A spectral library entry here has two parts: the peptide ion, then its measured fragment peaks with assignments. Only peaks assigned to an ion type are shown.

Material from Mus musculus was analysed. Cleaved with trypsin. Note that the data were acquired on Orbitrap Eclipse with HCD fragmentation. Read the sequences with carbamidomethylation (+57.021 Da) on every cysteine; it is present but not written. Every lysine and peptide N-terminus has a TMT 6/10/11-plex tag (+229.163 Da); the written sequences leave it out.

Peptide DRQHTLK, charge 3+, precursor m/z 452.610
110.071 999 imm(H)
230.170 693 intact tag
251.153 145 b2(2+)
345.197 220 b1
355.231 84 y4-H2O(2+)
375.198 105 b4-NH3(2+)
376.276 773 y1
484.271 182 b2-NH3
489.359 722 y2
501.298 214 b2
506.316 97 y6(2+)
590.407 357 y3
612.330 450 b3-NH3
727.465 84 y4
How sure: firm

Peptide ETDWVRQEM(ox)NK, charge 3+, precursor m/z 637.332
230.170 999 intact tag
331.218 72 a1
359.213 75 b1
376.276 296 y1
490.318 56 y2
573.354 66 y3-CH4SO
575.287 267 b3
616.000 90 prec-CH4SO(3+)
761.366 92 b4
How sure: firm

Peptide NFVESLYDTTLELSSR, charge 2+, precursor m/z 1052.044
120.081 79 imm(F)
136.076 224 imm(Y)
158.092 112 y1-NH3
175.119 296 y1
215.139 100 int TL
230.170 999 intact tag
243.134 92 int LE
279.097 79 int YD
316.218 232 a1
332.157 84 y3-NH3
344.213 756 b1
349.183 99 y3
462.267 256 y4
463.287 330 a2
491.281 456 b2
562.354 102 a3
590.350 239 b3
719.392 262 b4
788.415 88 b5-H2O
806.424 214 b5
906.489 331 y8
919.508 147 b6
1021.518 81 y9
1197.600 91 b8
1198.602 101 b8 M+1
How sure: firm

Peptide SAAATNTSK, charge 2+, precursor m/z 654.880
230.170 999 intact tag
289.207 149 a1
317.202 277 b1
360.245 147 a2
370.229 30 b2-H2O
376.276 232 y1
388.240 299 b2
431.282 120 a3
459.277 357 b3
463.308 158 y2
502.319 57 a4
530.314 227 b4
564.356 108 y3
603.366 34 a5
613.351 30 b5-H2O
631.361 129 b5
678.399 99 y4
717.409 39 a6
727.394 28 b6-H2O
745.404 130 b6
779.446 129 y5
818.457 28 a7
846.452 58 b7
850.483 92 y6
921.521 68 y7
992.558 57 y8
How sure: firm

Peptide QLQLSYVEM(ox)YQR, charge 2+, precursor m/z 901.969
136.076 119 imm(Y)
175.119 106 y1
230.170 999 intact tag
330.233 103 a1
358.228 197 b1
471.312 77 b2
599.370 104 b3
712.454 51 b4
799.485 63 b5
How sure: firm